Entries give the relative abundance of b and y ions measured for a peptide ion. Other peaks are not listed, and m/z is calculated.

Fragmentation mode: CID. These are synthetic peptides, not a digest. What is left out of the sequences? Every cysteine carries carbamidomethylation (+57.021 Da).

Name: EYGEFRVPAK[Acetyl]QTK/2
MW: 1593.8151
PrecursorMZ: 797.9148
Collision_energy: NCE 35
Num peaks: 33
248.160 12 y2
350.135 1 b3
357.711 9 y6²⁺
376.219 8 y3
407.245 2 y7²⁺
441.211 2 b7²⁺
479.177 3 b4
485.296 3 y8²⁺
489.738 1 b8²⁺
525.256 2 b9²⁺
546.325 17 y4
558.830 100 y9²⁺
610.309 17 b10²⁺
617.362 8 y5
623.351 6 y10²⁺
626.246 3 b5
651.862 29 y11²⁺
674.338 8 b11²⁺
714.414 83 y6
724.862 18 b12²⁺
733.394 77 y12²⁺
782.347 35 b6
813.483 16 y7
881.415 58 b7
969.584 8 y8
978.468 5 b8
1049.505 31 b9
1116.652 20 y9
1219.611 61 b10
1245.695 1 y10
1302.716 9 y11
1347.669 49 b11
1448.717 36 b12

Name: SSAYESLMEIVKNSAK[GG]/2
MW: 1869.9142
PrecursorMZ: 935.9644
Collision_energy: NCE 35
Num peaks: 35
261.156 2 y1
332.193 18 y2
409.172 4 b4
419.225 15 y3
501.783 8 y8²⁺
533.268 26 y4
538.214 8 b5
567.303 2 y9²⁺
623.845 3 y10²⁺
625.246 8 b6
661.363 100 y5
667.361 11 y11²⁺
669.834 9 b12²⁺
726.856 9 b13²⁺
731.882 15 y12²⁺
738.330 12 b7
760.431 64 y6
770.372 6 b14²⁺
805.890 15 b15²⁺
813.414 21 y13²⁺
848.932 15 y14²⁺
869.371 16 b8
873.515 44 y7
892.448 25 y15²⁺
998.414 18 b9
1002.558 31 y8
1111.498 21 b10
1133.598 20 y9
1210.566 10 b11
1246.682 7 y10
1333.714 4 y11
1338.661 7 b12
1452.704 4 b13
1539.736 7 b14
1610.773 13 b15

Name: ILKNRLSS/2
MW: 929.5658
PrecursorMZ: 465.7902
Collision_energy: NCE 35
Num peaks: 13
193.082 2 y2
227.175 18 b2
313.211 3 b5²⁺
352.706 100 y6²⁺
355.270 8 b3
369.753 13 b6²⁺
409.248 65 y7²⁺
413.269 25 b7²⁺
576.310 53 y5
625.414 5 b5
704.405 87 y6
738.498 6 b6
817.489 7 y7

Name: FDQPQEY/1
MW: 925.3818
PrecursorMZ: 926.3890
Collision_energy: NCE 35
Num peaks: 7
391.161 3 b3
439.182 2 y3
488.214 2 b4
536.235 100 y4
616.273 13 b5
664.294 10 y5
745.315 68 b6

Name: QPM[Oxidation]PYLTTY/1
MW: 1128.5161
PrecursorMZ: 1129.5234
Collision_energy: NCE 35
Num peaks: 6
746.354 17 b6
757.377 100 y6
847.402 22 b7
904.412 61 y7
948.450 30 b8
1001.465 9 y8

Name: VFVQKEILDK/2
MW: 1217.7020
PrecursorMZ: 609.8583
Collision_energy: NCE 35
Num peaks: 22
247.144 41 b2
262.140 16 y2
301.687 4 b5²⁺
346.213 10 b3
375.224 19 y3
437.256 4 y7²⁺
474.271 5 b4
479.292 4 b8²⁺
486.790 100 y8²⁺
488.308 22 y4
536.805 2 b9²⁺
560.324 78 y9²⁺
602.366 5 b5
617.350 16 y5
731.409 13 b6
745.445 50 y6
844.493 17 b7
873.504 48 y7
957.577 19 b8
972.572 58 y8
1072.604 21 b9
1119.641 2 y9

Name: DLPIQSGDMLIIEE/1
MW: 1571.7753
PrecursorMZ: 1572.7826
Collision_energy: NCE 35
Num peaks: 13
567.314 1 b5
711.367 4 b7
826.394 3 b8
919.444 2 y8
957.435 10 b9
1006.476 4 y9
1070.519 39 b10
1134.535 6 y10
1183.603 100 b11
1296.687 72 b12
1344.672 27 y12
1425.729 39 b13
1457.756 7 y13

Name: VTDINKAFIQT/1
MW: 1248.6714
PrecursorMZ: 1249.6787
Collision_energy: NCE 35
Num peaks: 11
429.234 1 b4
543.277 6 b5
671.372 14 b6
707.409 10 y6
742.409 33 b7
821.452 9 y7
889.478 44 b8
934.536 14 y8
1002.562 100 b9
1049.563 5 y9
1130.620 67 b10

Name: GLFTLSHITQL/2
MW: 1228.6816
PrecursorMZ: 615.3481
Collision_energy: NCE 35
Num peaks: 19
260.160 17 y2
318.181 4 b3
361.208 13 y3
419.229 5 b4
435.248 1 b8²⁺
474.292 8 y4
485.771 20 b9²⁺
530.295 16 y9²⁺
532.313 32 b5
549.801 100 b10²⁺
586.837 5 y10²⁺
698.383 20 y6
756.404 13 b7
811.467 5 y7
869.488 35 b8
912.515 9 y8
970.536 57 b9
1059.583 3 y9
1098.594 16 b10

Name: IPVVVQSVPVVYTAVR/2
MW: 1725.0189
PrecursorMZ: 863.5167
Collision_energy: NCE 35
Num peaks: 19
310.213 3 b3
409.281 7 b4
446.272 2 y4
508.349 9 b5
609.336 7 y5
636.408 12 b6
708.404 3 y6
723.440 6 b7
758.448 4 y14²⁺
807.472 8 y7
822.508 18 b8
904.525 100 y8
1003.594 22 y9
1090.625 37 y10
1117.698 1 b11
1218.684 36 y11
1317.753 23 y12
1416.821 10 y13
1515.889 3 y14

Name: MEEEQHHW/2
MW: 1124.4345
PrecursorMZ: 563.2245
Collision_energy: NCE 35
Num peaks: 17
205.097 13 y1
261.090 45 b2
342.156 29 y2
368.662 4 y5²⁺
390.133 19 b3
433.183 40 y6²⁺
461.180 21 b7²⁺
479.215 30 y3
497.704 35 y7²⁺
519.176 15 b4
607.274 21 y4
647.234 6 b5
736.316 36 y5
784.293 16 b6
865.359 100 y6
921.352 36 b7
994.401 21 y7

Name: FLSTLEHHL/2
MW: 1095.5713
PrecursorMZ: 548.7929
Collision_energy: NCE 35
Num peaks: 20
261.160 24 b2
269.161 7 y2
324.677 2 y5²⁺
348.192 7 b3
375.201 2 y6²⁺
406.220 10 y3
414.716 1 b7²⁺
418.717 56 y7²⁺
449.239 2 b4
475.259 15 y8²⁺
483.246 22 b8²⁺
535.262 18 y4
562.324 1 b5
648.346 15 y5
691.366 1 b6
749.394 17 y6
828.425 3 b7
836.426 100 y7
949.510 1 y8
965.484 3 b8

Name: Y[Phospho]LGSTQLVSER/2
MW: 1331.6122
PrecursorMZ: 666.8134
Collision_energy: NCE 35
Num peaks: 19
304.162 5 y2
357.121 17 b2
391.194 100 y3
414.142 7 b3
488.757 2 y9²⁺
490.262 30 y4
501.174 7 b4
545.299 4 y10²⁺
602.222 3 b5
603.346 22 y5
730.281 7 b6
731.405 17 y6
832.452 22 y7
843.365 17 b7
919.484 11 y8
942.433 54 b8
976.506 85 y9
1029.465 4 b9
1158.508 4 b10